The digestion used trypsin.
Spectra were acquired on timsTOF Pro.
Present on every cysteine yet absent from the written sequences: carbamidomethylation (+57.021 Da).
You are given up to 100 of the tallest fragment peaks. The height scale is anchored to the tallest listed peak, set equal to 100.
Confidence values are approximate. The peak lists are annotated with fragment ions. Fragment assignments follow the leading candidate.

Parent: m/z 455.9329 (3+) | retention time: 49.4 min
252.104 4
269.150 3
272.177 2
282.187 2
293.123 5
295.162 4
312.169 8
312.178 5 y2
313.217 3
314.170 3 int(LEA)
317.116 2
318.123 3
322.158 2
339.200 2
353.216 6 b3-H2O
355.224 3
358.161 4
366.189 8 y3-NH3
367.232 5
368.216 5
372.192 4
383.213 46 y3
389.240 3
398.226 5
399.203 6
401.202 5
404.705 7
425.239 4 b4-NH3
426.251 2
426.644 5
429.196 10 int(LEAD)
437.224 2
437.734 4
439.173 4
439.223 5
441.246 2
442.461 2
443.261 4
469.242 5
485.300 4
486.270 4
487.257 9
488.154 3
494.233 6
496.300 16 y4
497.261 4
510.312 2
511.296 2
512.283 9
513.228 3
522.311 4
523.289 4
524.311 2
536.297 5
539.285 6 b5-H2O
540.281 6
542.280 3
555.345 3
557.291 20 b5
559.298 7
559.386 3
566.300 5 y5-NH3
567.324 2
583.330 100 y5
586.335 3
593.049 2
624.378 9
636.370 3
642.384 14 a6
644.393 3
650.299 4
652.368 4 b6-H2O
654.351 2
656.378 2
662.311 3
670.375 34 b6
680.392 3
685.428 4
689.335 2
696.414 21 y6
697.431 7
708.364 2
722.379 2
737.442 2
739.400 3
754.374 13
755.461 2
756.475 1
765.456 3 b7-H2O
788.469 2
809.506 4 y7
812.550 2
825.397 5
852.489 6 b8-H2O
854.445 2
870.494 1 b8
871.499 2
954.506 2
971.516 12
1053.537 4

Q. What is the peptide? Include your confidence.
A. KLEADLISIAHR
Est. probability: 99%

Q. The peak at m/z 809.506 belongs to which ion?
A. For m/z 809.506, the assignment is y7: the last 7 residues (LISIAHR), charge 1+.

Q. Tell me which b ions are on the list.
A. b5, b6 and b8.